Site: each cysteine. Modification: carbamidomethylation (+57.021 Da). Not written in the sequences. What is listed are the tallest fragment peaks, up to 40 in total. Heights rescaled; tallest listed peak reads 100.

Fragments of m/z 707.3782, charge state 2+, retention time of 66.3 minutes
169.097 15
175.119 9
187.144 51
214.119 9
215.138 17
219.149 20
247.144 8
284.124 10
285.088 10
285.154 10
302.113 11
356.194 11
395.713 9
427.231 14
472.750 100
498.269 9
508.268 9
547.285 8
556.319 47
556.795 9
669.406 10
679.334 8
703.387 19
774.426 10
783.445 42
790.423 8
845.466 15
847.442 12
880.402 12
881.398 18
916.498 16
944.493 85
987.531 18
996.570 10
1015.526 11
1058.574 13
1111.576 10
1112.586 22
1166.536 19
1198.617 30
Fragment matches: 175.119 y1; 703.387 y7; 774.426 y8; 845.466 y9; 916.498 y10; 987.531 y11; 1058.574 y12; 214.119 b3; 285.154 b4; 356.194 b5; 427.231 b6; 498.269 b7; 1111.576 b14; 1112.586 y13-NH3; 556.795 y13-NH3^2; 790.423 b11-H2O; 847.442 b12-H2O
Best hit: AAAAAAAAAAPGVFAGR
P(correct): 0.99
Mods: none
Molecular formula: C62H100N20O18
Calculated mass: 1412.7524 Da
Precursor error: -7.5 ppm
Matched intensity: 28%
Bonds covered: 10 of 16
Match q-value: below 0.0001
Source protein: Solute carrier family 15 member 4 (Slc15a4, A0A8C2QG53)
Order not fixed by the main ion series: P11-F14, A15-G16

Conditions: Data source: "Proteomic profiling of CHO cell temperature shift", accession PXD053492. Derived from Cricetulus griseus. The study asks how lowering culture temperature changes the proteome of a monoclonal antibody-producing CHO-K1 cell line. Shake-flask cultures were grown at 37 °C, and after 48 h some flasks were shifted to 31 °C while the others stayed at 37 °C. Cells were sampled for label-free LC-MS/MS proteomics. The sample: strain: CHO-K1 (monoclonal antibody producing); material: cells; medium: SFM-II; treatment: 37 °C (no shift). The proteins were cleaved with trypsin. Acquisition details: instrument Orbitrap Eclipse, fragmentation HCD.